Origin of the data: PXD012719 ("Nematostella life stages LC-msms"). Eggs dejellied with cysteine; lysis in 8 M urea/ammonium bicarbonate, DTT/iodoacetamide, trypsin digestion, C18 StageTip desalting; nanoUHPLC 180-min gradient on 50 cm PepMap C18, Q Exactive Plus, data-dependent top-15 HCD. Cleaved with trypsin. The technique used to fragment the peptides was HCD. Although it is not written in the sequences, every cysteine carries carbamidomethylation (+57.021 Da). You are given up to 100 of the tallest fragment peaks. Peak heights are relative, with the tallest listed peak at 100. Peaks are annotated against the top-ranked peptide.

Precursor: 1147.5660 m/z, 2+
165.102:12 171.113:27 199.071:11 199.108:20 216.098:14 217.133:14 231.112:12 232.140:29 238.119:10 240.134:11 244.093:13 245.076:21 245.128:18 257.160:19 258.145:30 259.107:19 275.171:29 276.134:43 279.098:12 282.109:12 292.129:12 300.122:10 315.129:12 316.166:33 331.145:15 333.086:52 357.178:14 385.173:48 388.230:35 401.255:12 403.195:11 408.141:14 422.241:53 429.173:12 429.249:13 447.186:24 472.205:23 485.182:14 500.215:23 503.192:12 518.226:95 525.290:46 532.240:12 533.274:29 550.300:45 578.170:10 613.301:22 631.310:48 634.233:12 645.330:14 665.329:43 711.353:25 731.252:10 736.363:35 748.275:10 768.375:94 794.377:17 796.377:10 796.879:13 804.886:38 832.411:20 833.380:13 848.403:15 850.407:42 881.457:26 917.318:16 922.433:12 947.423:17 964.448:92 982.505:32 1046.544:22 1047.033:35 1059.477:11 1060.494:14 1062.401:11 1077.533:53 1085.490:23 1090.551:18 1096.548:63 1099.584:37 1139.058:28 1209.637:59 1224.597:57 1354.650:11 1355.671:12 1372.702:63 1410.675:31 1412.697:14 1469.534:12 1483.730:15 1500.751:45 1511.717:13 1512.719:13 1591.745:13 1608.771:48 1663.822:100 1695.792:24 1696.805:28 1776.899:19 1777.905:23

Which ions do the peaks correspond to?
mz,ion
232.140,y2+
388.230,y4+
525.290,y5+
711.353,y7+
768.375,y8+
881.457,y9+
982.505,y10+
1096.548,y11+
1209.637,y12+
1372.702,y13+
1500.751,y14+
1663.822,y15+
832.411,y15++
1776.899,y16+
1046.544,y19++
300.122,b3+
447.186,b4+
518.226,b5+
631.310,b6+
794.377,b7+
922.433,b8+
1085.490,b9+
1060.494,b20++
1355.671,y13-NH3+
1483.730,y14-NH3+
282.109,b3-H2O+
429.173,b4-H2O+
500.215,b5-H2O+
613.301,b6-H2O+
1139.058,prec-NH3++
244.093,GGE internal
316.166,PFA internal
357.178,IGGE internal
403.195,SPFA internal
429.249,PFAI internal
1777.905,y16+ isotope

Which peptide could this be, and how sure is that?
DSPFAIYQYLNTIGGEHGVGR 0.99

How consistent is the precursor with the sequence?
The error is +2.0 ppm relative to the theoretical m/z of 1147.5636.

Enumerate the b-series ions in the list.
b3, b4, b5, b6, b7, b8, b9 and b20.

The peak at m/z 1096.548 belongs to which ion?
Peak at m/z 1096.548, assigned y11+: the last 11 residues (NTIGGEHGVGR), charge 1+.

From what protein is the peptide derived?
Argininosuccinate synthase (NEMVEDRAFT_v1g173898, A7SSL8), residues 248 to 268.